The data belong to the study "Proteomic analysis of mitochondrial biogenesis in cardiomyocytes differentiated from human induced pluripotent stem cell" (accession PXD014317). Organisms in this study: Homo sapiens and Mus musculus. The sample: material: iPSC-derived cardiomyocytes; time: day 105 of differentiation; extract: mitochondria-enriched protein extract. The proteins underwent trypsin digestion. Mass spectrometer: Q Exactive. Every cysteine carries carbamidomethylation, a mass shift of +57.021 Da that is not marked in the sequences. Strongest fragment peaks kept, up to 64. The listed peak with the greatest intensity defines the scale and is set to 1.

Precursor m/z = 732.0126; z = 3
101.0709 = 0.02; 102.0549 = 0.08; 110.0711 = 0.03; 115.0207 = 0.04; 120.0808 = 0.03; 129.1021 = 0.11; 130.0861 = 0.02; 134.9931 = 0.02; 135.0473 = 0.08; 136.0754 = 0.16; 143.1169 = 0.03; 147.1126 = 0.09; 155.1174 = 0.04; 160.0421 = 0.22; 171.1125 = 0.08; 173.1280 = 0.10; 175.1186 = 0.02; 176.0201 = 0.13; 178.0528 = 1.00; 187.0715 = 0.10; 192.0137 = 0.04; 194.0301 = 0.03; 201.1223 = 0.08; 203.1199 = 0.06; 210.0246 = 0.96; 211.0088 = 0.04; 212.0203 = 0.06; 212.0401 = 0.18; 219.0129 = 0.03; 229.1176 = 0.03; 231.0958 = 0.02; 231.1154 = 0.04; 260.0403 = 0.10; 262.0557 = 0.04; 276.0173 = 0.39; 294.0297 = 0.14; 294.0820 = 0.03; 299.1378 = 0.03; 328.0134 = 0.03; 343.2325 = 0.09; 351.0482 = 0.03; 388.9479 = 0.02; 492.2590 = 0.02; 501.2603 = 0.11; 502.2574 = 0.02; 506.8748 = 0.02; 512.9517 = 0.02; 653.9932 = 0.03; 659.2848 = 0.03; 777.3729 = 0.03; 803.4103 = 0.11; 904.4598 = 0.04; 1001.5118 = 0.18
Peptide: VMAENEYGIGEPTETTEPVK
How sure: highly likely, 90%
Mods: none
Elemental formula: C94H148N22O36S
Monoisotopic mass: 2193.0147 Da
Error: +0.6 ppm
Intensity explained: 20%
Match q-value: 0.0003
Measured neutral mass: 2193.016 Da
Fragment ions:
imm. E: 102.05
y1-H2O: 129.10
y1-NH3: 130.09
imm. Y: 136.08
y1: 147.11
a2: 203.12
b2: 231.12
y3: 343.23
y9-H2O++: 492.26
y9++: 501.26
y7: 803.41
y8: 904.46
y9: 1001.51